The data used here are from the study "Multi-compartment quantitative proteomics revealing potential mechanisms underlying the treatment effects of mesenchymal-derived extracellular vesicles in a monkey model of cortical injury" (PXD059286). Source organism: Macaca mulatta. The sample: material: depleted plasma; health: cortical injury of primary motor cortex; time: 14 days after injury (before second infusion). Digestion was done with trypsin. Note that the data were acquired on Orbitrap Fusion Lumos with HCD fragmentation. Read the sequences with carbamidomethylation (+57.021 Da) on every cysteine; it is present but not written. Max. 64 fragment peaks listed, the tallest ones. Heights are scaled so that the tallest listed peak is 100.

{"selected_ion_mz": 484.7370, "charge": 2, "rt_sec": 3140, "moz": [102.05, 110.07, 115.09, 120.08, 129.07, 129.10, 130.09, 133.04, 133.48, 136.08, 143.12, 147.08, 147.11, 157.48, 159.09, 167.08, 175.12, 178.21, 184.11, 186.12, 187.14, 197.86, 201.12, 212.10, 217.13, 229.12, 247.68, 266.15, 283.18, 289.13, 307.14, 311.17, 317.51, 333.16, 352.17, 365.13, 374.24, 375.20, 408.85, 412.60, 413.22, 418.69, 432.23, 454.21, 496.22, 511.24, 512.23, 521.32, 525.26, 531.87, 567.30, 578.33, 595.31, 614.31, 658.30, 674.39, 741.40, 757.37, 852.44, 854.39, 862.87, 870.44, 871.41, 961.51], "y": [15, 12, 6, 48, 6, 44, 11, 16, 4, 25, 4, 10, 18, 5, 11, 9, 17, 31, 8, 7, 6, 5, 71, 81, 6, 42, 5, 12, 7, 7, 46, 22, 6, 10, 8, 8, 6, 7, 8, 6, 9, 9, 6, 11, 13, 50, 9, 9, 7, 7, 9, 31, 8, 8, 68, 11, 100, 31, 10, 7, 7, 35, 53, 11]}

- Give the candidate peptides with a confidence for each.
  PNVFGFCK
Confidence in the match: high

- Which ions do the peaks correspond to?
  120.08 is imm. F, 129.10 is y1-H2O+, 130.09 is y1-NH3+, 133.04 is imm. C(cam), 147.11 is y1+, 184.11 is a2+, 212.10 is b2+, 283.18 is a3+, 289.13 is y2-H2O+, 307.14 is y2+, 311.17 is b3+, 352.17 is FGF internal, 365.13 is GFC internal, 454.21 is y3+, 511.24 is y4+, 658.30 is y5+, 757.37 is y6+, 854.39 is y7-NH3+, 871.41 is y7+